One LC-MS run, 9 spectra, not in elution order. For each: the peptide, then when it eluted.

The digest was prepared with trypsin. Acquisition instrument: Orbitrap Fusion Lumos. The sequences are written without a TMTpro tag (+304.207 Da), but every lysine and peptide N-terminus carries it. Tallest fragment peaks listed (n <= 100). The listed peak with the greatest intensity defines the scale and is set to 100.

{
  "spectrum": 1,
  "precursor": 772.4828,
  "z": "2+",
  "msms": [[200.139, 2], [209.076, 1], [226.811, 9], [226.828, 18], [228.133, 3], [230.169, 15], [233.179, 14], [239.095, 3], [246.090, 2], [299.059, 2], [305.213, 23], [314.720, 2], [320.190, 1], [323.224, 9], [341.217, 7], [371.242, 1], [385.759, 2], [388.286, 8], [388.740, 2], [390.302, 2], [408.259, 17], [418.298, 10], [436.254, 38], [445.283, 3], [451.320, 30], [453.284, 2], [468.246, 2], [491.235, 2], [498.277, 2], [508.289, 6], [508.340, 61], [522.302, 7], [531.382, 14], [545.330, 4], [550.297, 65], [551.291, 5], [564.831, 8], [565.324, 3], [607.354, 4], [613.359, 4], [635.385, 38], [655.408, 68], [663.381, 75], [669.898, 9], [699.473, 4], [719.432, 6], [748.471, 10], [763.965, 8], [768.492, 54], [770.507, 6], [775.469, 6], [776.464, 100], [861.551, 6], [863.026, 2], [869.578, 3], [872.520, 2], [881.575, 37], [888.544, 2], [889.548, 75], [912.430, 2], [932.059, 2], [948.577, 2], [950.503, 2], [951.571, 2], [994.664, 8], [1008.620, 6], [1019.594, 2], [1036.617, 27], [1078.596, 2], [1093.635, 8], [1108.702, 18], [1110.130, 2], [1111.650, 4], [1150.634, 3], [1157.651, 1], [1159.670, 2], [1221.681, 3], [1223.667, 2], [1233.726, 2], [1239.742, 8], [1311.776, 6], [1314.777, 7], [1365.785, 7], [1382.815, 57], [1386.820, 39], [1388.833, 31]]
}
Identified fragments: 776.464 = b(4), 663.381 = b(3), 889.548 = b(5), 655.408 = y(3), 550.297 = b(2), 508.340 = y(2), 768.492 = y(4), 436.254 = b(1), 635.385 = a(3), 881.575 = y(5), 451.320 = y(1), 1036.617 = b(6), 305.213 = cleaved tag, 1108.702 = y(7), 408.259 = a(1), 748.471 = a(4), 994.664 = y(6), 1093.635 = b(7), 763.965 = precursor-NH3(2+), 341.217 = internal NIL, 522.302 = a(2), 1008.620 = a(6), 861.551 = a(5), 228.133 = internal NI, 200.139 = internal NI-CO, 1019.594 = b(6)-NH3, 872.520 = b(5)-NH3
Match: MNILLFGK
How sure: confident, 99%
RT: 88.0 min

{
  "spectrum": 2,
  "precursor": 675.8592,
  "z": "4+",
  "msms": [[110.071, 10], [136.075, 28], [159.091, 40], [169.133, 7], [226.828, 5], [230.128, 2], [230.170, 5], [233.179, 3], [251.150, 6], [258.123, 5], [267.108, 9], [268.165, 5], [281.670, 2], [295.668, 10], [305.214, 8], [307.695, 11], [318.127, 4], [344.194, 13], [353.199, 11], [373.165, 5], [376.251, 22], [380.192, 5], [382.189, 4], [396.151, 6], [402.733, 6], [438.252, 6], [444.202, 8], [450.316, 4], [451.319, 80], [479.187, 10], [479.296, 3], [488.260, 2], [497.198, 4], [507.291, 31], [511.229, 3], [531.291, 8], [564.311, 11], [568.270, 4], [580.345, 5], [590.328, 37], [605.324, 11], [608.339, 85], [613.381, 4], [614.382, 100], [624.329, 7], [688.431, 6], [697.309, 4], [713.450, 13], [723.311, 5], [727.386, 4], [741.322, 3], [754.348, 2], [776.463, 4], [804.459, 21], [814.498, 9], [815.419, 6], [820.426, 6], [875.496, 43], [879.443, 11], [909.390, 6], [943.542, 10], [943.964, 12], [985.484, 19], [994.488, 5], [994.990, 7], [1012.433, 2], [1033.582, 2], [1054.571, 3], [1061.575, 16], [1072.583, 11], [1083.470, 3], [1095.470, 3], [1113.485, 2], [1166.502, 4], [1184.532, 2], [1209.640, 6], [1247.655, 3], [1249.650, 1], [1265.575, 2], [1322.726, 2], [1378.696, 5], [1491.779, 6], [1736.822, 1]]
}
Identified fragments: 614.382 = y(2), 608.339 = b(3), 451.319 = y(1), 875.496 = b(6), 159.091 = imm W, 590.328 = b(3)-H2O, 507.291 = b(2), 136.075 = imm Y, 376.251 = b(1), 804.459 = b(5), 985.484 = b(14)-H2O(2+), 1061.575 = b(7), 713.450 = y(3), 943.964 = b(13)(2+), 307.695 = y(2)(2+), 1072.583 = y(6), 605.324 = y(7)(2+), 879.443 = b(12)(2+), 943.542 = y(5), 110.071 = imm H, 814.498 = y(4), 267.108 = internal HE, 444.202 = internal AWW, 305.214 = cleaved tag, 994.990 = b(14)(2+) isotope, 820.426 = y(10)(2+), 1209.640 = y(7), 1491.779 = b(10), 251.150 = internal LH, 396.151 = internal HEE, 1378.696 = b(9), 268.165 = internal PVA, 373.165 = internal WW, 580.345 = a(3), 994.488 = b(14)(2+), 258.123 = internal AW, 380.192 = internal LHE, 776.463 = a(5), 497.198 = internal HEET, 318.127 = internal WM, 382.189 = internal MLH, 568.270 = internal WMLH, 727.386 = y(9)(2+), 1247.655 = b(8), 511.229 = internal MLHE, 479.296 = a(2), 1054.571 = y(6)-H2O, 230.128 = internal AW-CO, 1033.582 = a(7), 1322.726 = y(8)
Match: AMTPVAWWMLHEETVYK
How sure: confident, 99%
RT: 88.7 min

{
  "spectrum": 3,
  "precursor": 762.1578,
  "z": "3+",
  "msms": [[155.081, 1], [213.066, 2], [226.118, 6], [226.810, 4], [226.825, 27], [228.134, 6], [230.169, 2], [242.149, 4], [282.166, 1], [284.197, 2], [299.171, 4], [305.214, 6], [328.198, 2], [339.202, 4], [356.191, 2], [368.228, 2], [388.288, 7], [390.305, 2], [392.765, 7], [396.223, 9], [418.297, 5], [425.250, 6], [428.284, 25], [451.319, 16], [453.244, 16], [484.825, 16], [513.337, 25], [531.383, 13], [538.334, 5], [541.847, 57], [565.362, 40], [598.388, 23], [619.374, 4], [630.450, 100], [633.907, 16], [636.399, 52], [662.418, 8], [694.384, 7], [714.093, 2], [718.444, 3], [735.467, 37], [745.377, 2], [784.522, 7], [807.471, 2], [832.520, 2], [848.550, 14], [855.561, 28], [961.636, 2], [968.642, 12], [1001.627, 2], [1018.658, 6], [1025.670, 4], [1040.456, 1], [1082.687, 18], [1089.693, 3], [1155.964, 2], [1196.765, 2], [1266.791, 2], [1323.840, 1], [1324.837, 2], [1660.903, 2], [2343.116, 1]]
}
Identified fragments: 630.450 = b(3), 636.399 = y(3), 565.362 = y(2), 735.467 = y(4), 855.561 = b(6), 1082.687 = b(9), 453.244 = internal PGALGG, 451.319 = y(1), 848.550 = y(5), 531.383 = b(2), 968.642 = b(7), 396.223 = internal PGALG, 784.522 = b(5), 1018.658 = y(7), 228.134 = internal LGG, 226.118 = internal PGA, 305.214 = cleaved tag, 418.297 = b(1), 339.202 = internal PGAL, 1025.670 = b(8), 242.149 = internal GAL, 619.374 = y(3)-NH3, 299.171 = internal GALG, 718.444 = y(4)-NH3, 1089.693 = y(8), 284.197 = internal GLL, 961.636 = y(6), 1001.627 = y(7)-NH3, 390.305 = a(1), 1323.840 = b(12), 155.081 = internal PG
Match: LLVPGALGGLAGLLVANK
How sure: confident, 99%
RT: 96.9 min

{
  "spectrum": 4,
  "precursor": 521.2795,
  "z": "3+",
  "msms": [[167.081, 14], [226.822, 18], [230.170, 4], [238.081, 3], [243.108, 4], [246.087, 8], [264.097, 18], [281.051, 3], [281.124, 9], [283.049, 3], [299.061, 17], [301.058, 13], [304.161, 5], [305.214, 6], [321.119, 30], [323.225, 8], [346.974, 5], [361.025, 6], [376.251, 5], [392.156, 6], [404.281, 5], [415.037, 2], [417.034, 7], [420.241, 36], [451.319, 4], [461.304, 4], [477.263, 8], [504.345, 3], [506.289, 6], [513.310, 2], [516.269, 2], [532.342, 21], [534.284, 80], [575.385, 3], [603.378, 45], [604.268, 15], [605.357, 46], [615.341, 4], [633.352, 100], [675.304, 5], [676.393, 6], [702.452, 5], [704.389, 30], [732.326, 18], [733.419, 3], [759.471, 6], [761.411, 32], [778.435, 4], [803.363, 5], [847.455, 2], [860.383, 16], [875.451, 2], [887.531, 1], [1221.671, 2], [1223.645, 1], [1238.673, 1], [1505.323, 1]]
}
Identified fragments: 603.378 = b(4), 532.342 = b(3), 732.326 = y(7), 860.383 = y(9), 604.268 = y(5), 305.214 = cleaved tag, 759.471 = b(6), 702.452 = b(5), 304.161 = y(2), 675.304 = y(6), 803.363 = y(8), 404.281 = b(1), 243.108 = internal AGN, 461.304 = b(2), 504.345 = a(3), 575.385 = a(4), 887.531 = b(8)
Match: VGAAVGAGAGNEER
How sure: confident, 99%
RT: 40.9 min

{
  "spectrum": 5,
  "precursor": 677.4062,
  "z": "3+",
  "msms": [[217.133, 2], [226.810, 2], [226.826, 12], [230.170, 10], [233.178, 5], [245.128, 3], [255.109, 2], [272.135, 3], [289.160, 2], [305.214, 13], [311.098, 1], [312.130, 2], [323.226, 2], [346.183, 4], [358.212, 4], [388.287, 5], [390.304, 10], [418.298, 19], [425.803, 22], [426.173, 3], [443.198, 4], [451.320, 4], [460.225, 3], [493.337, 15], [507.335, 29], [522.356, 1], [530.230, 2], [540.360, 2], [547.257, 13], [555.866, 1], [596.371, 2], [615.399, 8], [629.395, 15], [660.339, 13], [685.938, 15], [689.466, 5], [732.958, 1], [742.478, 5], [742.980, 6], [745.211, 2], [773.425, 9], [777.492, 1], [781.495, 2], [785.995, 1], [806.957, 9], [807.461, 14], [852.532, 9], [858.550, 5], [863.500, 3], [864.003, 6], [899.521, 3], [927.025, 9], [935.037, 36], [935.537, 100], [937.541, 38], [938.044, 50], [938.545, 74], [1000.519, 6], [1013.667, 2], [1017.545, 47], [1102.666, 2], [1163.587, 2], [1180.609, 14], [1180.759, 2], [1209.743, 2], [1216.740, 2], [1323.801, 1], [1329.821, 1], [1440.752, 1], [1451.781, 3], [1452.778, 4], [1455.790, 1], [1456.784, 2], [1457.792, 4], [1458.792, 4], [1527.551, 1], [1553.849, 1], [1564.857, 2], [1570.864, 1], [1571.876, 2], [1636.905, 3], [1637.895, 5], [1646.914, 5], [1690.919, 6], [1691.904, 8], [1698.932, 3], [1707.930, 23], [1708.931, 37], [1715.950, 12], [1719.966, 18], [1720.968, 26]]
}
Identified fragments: 1017.545 = y(9), 507.335 = b(3)(2+), 425.803 = b(2)(2+), 418.298 = b(1), 629.395 = b(5)(2+), 685.938 = b(6)(2+), 807.461 = y(11)(2+) isotope, 1180.609 = y(10), 305.214 = cleaved tag, 547.257 = y(5), 660.339 = y(6), 390.304 = a(1), 773.425 = y(7), 806.957 = y(11)(2+), 1000.519 = y(9)-NH3, 742.980 = b(7)(2+) isotope, 742.478 = b(7)(2+), 443.198 = y(4)-NH3, 346.183 = y(3), 358.212 = internal PFL, 272.135 = y(2)-NH3, 460.225 = y(4), 530.230 = y(5)-NH3, 1013.667 = b(3), 1163.587 = y(10)-NH3, 289.160 = y(2), 785.995 = b(8)(2+), 555.866 = b(4)(2+)
Match: IKYPFLLSNGNR
How sure: confident, 99%
RT: 75.2 min

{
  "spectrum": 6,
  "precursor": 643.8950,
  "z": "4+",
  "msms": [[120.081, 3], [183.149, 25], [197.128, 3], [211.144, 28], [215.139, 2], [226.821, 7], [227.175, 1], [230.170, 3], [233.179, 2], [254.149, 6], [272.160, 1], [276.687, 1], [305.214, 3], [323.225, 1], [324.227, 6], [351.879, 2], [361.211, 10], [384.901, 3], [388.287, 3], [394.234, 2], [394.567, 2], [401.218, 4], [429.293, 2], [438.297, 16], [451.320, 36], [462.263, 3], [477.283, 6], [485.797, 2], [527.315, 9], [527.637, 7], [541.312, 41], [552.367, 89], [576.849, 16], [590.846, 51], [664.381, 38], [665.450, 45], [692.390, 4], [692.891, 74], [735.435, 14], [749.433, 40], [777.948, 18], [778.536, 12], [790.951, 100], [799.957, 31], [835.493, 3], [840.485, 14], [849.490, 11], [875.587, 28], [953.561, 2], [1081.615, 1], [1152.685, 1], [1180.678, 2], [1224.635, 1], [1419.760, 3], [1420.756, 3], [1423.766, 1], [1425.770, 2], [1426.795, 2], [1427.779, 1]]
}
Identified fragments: 790.951 = b(11)-H2O(2+), 552.367 = y(2), 692.891 = b(9)(2+), 590.846 = b(7)(2+), 665.450 = y(3), 541.312 = b(6)(2+), 749.433 = b(10)(2+), 664.381 = b(8)(2+), 451.320 = y(1), 799.957 = b(11)(2+), 875.587 = y(5), 211.144 = internal PL, 183.149 = internal PL-CO, 438.297 = y(5)(2+), 840.485 = b(12)-H2O(2+), 778.536 = y(4), 849.490 = b(12)(2+), 361.211 = b(6)(3+), 477.283 = b(5)(2+), 324.227 = y(3)-H2O(2+), 254.149 = internal GLT-H2O, 462.263 = b(9)(3+), 197.128 = internal VP, 120.081 = imm F, 305.214 = cleaved tag, 1180.678 = b(7), 215.139 = internal LT, 429.293 = y(5)-H2O(2+), 394.567 = b(7)(3+) isotope, 953.561 = b(5), 394.234 = b(7)(3+), 1081.615 = b(6), 1152.685 = a(7), 227.175 = internal LI, 272.160 = internal GLT, 276.687 = y(2)(2+)
Match: RLHQNQVFGLTVPLITK
How sure: confident, 99%
RT: 80.5 min

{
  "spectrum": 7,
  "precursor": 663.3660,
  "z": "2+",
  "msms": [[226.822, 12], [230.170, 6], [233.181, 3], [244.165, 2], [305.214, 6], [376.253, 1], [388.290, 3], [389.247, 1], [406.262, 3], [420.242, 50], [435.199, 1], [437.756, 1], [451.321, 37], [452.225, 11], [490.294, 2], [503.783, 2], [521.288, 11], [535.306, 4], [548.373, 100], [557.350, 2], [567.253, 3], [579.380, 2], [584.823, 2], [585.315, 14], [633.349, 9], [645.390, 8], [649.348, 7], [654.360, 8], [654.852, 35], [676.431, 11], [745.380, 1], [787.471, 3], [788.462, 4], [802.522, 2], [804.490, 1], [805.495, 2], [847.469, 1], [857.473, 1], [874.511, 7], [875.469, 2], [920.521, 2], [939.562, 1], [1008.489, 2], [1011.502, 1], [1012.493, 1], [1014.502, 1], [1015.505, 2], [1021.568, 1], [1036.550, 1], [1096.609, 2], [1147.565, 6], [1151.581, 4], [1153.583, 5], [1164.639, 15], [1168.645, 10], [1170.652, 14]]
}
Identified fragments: 654.852 = precursor-NH3(2+), 452.225 = y(3), 654.360 = precursor-H2O(2+), 874.511 = b(5), 305.214 = cleaved tag, 567.253 = y(4), 490.294 = b(2), 857.473 = b(5)-NH3, 435.199 = y(3)-NH3, 376.253 = b(1), 437.756 = b(5)(2+)
Match: ANLRDNYR
How sure: probable, 95%
RT: 33.2 min

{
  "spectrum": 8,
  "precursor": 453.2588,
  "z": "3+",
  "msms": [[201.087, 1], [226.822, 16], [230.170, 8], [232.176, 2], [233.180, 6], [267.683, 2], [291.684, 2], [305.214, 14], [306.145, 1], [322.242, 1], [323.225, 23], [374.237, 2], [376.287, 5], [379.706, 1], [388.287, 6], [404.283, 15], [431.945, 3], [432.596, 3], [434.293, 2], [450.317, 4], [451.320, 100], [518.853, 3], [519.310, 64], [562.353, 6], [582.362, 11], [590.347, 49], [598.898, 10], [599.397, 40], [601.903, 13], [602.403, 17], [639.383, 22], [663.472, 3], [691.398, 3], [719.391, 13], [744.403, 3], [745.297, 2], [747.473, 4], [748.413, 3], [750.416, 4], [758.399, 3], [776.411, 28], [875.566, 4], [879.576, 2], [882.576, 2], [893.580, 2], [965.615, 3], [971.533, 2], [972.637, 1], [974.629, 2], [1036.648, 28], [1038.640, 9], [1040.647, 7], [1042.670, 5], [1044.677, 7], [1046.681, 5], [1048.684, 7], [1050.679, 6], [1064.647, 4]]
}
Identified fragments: 451.320 = y(1), 519.310 = b(2), 590.347 = b(3), 776.411 = b(5), 639.383 = y(3), 404.283 = b(1), 305.214 = cleaved tag, 719.391 = b(4), 582.362 = y(2), 562.353 = a(3), 376.287 = a(1), 750.416 = y(4)-H2O, 748.413 = a(5), 691.398 = a(4), 758.399 = b(5)-H2O, 434.293 = y(1)-NH3, 291.684 = y(2)(2+), 201.087 = internal AE
Match: VDAEGMK
How sure: confident, 99%
RT: 49.1 min

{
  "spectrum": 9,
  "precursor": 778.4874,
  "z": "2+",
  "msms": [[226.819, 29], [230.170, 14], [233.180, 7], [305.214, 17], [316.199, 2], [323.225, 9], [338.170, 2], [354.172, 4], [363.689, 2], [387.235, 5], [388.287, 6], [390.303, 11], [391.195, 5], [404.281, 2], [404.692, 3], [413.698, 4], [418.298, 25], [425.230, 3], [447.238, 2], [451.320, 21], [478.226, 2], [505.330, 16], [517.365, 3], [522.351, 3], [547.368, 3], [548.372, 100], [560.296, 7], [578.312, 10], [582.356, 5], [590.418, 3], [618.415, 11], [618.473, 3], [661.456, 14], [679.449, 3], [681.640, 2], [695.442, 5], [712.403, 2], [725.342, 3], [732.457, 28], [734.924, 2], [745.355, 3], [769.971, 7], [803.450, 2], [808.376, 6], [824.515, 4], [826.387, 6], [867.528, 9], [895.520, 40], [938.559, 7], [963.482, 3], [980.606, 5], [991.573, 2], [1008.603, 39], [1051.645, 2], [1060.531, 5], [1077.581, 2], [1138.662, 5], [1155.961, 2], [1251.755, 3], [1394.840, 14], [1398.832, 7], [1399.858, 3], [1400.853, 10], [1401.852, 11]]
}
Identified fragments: 548.372 = y(2), 895.520 = b(5), 1008.603 = b(6), 732.457 = b(4), 418.298 = b(1), 451.320 = y(1), 305.214 = cleaved tag, 505.330 = b(2), 661.456 = y(3), 618.415 = b(3), 390.303 = a(1), 867.528 = a(5), 938.559 = y(5), 769.971 = precursor-NH3(2+), 980.606 = a(6), 391.195 = internal LNY, 824.515 = y(4), 590.418 = a(3), 991.573 = b(6)-NH3, 478.226 = internal SLNY, 1051.645 = y(6)
Match: LSLNYLPK
How sure: confident, 99%
RT: 78.1 min